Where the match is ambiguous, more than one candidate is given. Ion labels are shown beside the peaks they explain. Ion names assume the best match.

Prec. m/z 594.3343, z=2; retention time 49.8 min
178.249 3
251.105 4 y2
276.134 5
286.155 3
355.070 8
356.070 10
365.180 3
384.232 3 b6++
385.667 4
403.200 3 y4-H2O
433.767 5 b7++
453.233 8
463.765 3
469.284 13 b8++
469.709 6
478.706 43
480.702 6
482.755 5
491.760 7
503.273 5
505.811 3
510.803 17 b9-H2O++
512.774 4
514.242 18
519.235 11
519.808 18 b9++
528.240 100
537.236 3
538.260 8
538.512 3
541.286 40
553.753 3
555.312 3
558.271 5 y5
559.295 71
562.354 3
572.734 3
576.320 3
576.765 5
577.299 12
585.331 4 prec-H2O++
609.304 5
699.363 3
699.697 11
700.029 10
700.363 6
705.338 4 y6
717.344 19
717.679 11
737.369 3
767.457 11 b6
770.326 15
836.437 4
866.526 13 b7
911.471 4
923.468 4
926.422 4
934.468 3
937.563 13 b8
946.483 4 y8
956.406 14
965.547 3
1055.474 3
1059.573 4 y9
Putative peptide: KLLQFHVATM 99%
Modified residues: none; Molecular formula: C55H90N14O13S; Monoisotopic mass: 1186.6533 Da; Matched intensity: 19%; Bonds covered: 8 of 9; Organism: Homo sapiens; Measured neutral mass: 1186.654 Da; Order not shown by the fragments: L3-Q4

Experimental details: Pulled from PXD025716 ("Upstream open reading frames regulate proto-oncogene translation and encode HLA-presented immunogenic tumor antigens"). Sample from Homo sapiens. Conditions of this sample: material: CD34-enriched hematopoietic progenitor cells from mobilized blood; clinical group: benign (no hematological malignancy); extract: HLA class I peptides (W6/32 immunoaffinity); method: nano-LC-MS/MS, Orbitrap Fusion Lumos, CID, positive. The spectra come from peptides that were not subjected to protease digestion. The technique used to fragment the peptides was CID.